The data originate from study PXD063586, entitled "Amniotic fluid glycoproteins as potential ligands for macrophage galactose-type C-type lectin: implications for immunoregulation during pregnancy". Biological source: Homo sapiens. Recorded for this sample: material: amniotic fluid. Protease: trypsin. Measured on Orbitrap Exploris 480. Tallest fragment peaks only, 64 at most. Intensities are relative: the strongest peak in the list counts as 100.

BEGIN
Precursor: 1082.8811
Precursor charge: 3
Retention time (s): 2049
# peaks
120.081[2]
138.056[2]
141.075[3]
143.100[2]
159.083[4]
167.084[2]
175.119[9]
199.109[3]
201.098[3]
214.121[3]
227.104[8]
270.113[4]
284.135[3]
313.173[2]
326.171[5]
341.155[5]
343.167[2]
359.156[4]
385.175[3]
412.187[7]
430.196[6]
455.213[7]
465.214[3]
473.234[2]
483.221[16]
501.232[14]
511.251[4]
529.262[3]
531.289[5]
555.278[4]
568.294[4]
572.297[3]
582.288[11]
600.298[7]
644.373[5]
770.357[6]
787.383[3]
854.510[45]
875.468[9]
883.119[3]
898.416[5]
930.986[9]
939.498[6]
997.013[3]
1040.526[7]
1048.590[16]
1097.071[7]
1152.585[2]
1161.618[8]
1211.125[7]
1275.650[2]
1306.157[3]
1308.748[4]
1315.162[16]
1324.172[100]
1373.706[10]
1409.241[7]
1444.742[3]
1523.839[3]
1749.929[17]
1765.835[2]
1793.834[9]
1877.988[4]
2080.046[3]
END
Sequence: GTEAAAVPEVELSDQPENTFLH(+57.02)PIIQIDR
Conf.: strong
Modified residues: carbamidomethylation on H22
Elemental formula: C142H224N38O49
Calculated mass: 3245.6204 Da
Cleavages seen: 18 of 28
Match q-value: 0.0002
Order not fixed by the main ion series: G1-A4, V10-E11, P16-E17, N18-T19, F20-L21, P23-I24, Q26-D28
Explained peaks:
  175.119 y1+
  531.289 y4+
  644.373 y5+
  854.510 y7+
  1048.590 y8+
  1308.748 y10+
  1523.839 y12+
  1749.929 y14+
  875.468 y14++
  1877.988 y15+
  939.498 y15++
  997.013 y16++
  2080.046 y17+
  1040.526 y17++
  1097.071 y18++
  1211.125 y20++
  1275.650 y21++
  1324.172 y22++
  1373.706 y23++
  1444.742 y25++
  359.156 b4+
  430.196 b5+
  501.232 b6+
  600.298 b7+
  930.986 y15-NH3++
  1152.585 y19-H2O++
  1315.162 y22-H2O++
  412.187 b5-H2O+
  483.221 b6-H2O+
  582.288 b7-H2O+
  473.234 a6+
  199.109 PE-CO internal
  214.121 AAA internal
  227.104 PE internal
  326.171 VPE internal
  455.213 PEVE internal
  568.294 PEVEL internal
  120.081 imm(F)